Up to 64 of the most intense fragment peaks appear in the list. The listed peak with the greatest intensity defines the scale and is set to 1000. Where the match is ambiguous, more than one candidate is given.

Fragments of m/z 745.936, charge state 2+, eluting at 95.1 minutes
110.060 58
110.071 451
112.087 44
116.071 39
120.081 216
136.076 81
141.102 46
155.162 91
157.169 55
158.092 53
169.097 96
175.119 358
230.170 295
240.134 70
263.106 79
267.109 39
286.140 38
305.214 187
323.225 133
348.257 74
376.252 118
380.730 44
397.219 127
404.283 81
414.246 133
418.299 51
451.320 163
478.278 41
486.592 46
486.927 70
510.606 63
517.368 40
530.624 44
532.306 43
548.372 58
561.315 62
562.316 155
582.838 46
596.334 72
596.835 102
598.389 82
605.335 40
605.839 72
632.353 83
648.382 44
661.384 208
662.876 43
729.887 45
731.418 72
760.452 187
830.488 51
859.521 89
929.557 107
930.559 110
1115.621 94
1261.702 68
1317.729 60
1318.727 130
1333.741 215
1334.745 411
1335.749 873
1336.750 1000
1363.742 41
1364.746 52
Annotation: immonium R-NH3 = 112.087, immonium F = 120.081, y1-NH3 = 158.092, y1 = 175.119, int PAA = 240.134, int GEV = 286.140, intact tag = 305.214, a1 = 348.257, b1 = 376.252, y4-NH3 = 397.219, y4 = 414.246, y5 = 561.315, b3 = 562.316, y6 = 632.353, b4 = 661.384, y7 = 731.418, b5 = 760.452, y8 = 830.488, b6 = 859.521, y9 = 929.557, b7 = 930.559, y11 = 1115.621
Shortlist:
#1 (tmtpro)-AGEVVVAFPAAR 99%
Theoretical neutral mass: 1489.8578 Da
Share of listed intensity explained: 32%
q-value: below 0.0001
Protein match: Myocardin-related transcription factor A (MRTFA, Q969V6)
Residues: 403-414
Organism: Homo sapiens
Observed mass: 1489.857 Da
Order not shown by the fragments: G2-E3, P9-A11

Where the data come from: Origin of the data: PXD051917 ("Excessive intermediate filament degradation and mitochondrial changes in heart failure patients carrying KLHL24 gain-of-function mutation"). Material from Homo sapiens was analysed. The protease here was trypsin. The instrument in this experiment was Orbitrap Exploris 480; ions were fragmented by HCD.